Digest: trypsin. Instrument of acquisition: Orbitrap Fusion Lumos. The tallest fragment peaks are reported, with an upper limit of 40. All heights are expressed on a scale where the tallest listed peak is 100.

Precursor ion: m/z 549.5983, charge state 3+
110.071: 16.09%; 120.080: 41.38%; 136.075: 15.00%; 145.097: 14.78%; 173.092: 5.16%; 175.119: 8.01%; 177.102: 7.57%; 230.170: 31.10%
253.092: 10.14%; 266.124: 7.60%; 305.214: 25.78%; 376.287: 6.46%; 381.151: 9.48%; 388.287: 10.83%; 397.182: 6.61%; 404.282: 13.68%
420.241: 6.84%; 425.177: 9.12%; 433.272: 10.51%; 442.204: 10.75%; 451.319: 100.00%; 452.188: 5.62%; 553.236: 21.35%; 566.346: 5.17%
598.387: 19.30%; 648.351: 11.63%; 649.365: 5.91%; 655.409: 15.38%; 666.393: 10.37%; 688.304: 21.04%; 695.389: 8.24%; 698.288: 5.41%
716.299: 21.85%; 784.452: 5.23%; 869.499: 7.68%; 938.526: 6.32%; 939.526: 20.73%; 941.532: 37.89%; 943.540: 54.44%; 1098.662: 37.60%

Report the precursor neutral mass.
1645.773 Da, the result of (m/z minus 1.00728) times 3.

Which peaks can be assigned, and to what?
  451.319 y1 +K[TMTpro]
  598.387 y2 +F
  655.409 y3 +G
  784.452 y4 +E
  173.092 b2 +TA
  425.177 b4 +DH
  553.236 b5 +Q
  716.299 b6 +Y
  698.288 b6-18
  145.097 a2
  397.182 a4
  688.304 a6
  253.092 internal DH
  266.124 internal HQ
  381.151 internal DHQ
  452.188 internal ADHQ
  110.071 imm H
  120.080 imm F
  136.075 imm Y
  305.214 whole tag

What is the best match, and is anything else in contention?
TADHQYM[Oxidation]EGFK[TMTpro]
Est. probability: 99%

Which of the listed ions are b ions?
b2, b4, b5 and b6.

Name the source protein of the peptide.
Hsp90 co-chaperone Cdc37 (Cdc37, Q61081), residues 244 to 254.

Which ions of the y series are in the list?
y1, y2, y3 and y4.